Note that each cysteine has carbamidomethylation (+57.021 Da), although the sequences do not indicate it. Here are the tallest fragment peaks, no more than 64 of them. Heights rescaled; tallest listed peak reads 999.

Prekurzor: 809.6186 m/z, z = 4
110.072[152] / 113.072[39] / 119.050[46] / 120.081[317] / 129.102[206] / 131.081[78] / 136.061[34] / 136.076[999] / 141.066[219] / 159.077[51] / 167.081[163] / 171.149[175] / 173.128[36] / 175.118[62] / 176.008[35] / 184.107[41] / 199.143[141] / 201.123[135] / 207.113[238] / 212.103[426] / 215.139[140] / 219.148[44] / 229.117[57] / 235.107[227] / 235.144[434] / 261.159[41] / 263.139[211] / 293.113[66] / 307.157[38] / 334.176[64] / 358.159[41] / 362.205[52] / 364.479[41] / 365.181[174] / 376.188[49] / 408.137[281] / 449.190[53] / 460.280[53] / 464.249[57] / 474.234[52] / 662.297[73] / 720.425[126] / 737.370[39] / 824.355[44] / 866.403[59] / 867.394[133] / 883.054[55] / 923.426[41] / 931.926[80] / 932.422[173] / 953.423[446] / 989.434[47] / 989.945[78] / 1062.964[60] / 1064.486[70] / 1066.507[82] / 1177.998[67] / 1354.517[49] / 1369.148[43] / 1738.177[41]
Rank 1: GTAYVVYEDIFDAKNACDHLSGFNVCNR
Confidence: highly likely
Elemental formula: C140H207N39O46S2
Calculated monoisotopic mass: 3234.4499 Da
Precursor mass error: -1.4 ppm
Explained intensity: 75%
Species: Homo sapiens
Observed mass: 3234.445 Da
Labelled peaks: Imm-H at 110.072; Imm-F at 120.081; a2 at 131.081; Imm-Y at 136.076; b2-H2O at 141.066; b2 at 159.077; int. VV-CO at 171.149; int. LS-CO at 173.128; y1 at 175.118; int. VV at 199.143; int. LS at 201.123; int. AY-CO at 207.113; b3-H2O at 212.103; int. DI at 229.117; int. AY at 235.107; int. YV-CO at 235.144; int. IF at 261.159; int. YV at 263.139; int. YE at 293.113; int. AYV at 334.176; int. EDI at 358.159; int. YVV at 362.205; int. DIF at 376.188; int. YED at 408.137; y3 at 449.190; b5-H2O at 474.234; y5 at 662.297; y7 at 866.403; y16-NH3++ at 923.426; y16++ at 931.926; y16++ isotope at 932.422; y8 at 953.423; y17++ at 989.434; y18++ at 1062.964; y9 at 1066.507

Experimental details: Species: Homo sapiens. Proteome profiling of primary human endothelial cells and fibroblasts activated with interleukin 1-beta, fractionated into secreted, cytoplasmic and nuclear proteins and quantified label-free. This dataset holds the nuclear protein fraction of untreated (control) normal human dermal fibroblasts. Conditions of this sample: material: primary fibroblasts; treatment: untreated control; extract: nuclear protein fraction; method: LC-MS/MS Q Exactive, data-dependent, label-free. Peptides were produced with trypsin as the protease. Peptides were fragmented with HCD.